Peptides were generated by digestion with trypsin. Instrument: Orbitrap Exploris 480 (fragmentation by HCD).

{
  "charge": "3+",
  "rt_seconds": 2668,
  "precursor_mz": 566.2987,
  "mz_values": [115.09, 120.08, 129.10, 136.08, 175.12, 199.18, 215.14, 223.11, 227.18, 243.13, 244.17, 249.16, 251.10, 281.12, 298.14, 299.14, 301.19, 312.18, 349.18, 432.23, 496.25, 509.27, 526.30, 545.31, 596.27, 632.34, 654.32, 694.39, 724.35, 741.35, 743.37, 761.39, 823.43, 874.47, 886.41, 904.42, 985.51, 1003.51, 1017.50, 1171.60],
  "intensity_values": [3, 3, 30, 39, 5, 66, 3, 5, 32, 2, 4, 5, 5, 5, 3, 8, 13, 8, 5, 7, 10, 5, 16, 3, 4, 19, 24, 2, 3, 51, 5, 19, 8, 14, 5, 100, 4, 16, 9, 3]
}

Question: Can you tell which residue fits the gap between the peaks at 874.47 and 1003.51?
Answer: The residue matching the gap of 129.04 is glutamate (E), residue mass 129.04.

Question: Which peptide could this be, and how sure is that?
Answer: VKPSNPAELESLMGPK, 90%

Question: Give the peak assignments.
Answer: {"y1-H2O+": 129.10, "y2+": 244.17, "int(PSN-H2O)": 281.12, "int(PAE)": 298.14, "int(PSN)": 299.14, "y3+": 301.19, "b6++": 312.18, "y4+": 432.23, "b5-NH3+": 509.27, "b5+": 526.30, "y5+": 545.31, "int(PSNPAE)": 596.27, "y6+": 632.34, "b7+": 694.39, "y7-H2O+": 743.37, "y7+": 761.39, "b8+": 823.43, "y8+": 874.47, "y9-H2O+": 985.51, "y9+": 1003.51, "y11+": 1171.60}